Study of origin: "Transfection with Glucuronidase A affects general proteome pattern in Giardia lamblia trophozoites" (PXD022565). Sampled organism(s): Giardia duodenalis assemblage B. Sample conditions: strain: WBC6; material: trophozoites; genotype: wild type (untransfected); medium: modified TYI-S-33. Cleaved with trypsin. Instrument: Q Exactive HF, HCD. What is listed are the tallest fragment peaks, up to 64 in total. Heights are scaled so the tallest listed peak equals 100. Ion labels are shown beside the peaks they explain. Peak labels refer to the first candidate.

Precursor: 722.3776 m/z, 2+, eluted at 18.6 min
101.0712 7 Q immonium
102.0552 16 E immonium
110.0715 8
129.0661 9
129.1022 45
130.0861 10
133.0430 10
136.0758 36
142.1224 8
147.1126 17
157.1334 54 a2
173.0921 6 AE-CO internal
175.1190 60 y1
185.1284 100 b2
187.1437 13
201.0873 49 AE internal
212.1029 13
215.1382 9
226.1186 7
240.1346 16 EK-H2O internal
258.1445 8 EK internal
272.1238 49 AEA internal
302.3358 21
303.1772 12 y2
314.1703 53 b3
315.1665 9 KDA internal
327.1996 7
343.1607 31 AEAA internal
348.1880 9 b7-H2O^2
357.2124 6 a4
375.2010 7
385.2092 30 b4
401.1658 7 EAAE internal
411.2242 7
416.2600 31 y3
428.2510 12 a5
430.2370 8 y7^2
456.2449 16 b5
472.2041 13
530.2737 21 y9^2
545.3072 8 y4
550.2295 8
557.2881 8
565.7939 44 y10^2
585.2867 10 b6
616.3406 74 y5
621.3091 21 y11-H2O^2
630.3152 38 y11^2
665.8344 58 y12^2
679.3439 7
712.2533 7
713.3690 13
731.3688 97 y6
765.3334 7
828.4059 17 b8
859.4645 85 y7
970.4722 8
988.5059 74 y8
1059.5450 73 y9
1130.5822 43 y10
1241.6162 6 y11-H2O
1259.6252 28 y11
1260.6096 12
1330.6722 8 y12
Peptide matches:
#1 IAEAAEKDAELQR | 0.99
Modified residues: none; Elemental formula: C60H102N18O23; Precursor error: +2.9 ppm; Share of listed intensity explained: 81%; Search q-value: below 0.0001; Protein match: LSU ribosomal protein L13P/L13a (QR46_1349, A0A132NX02); Location: 175-187; Protein's organism: Giardia duodenalis; Residues the ladder does not order: none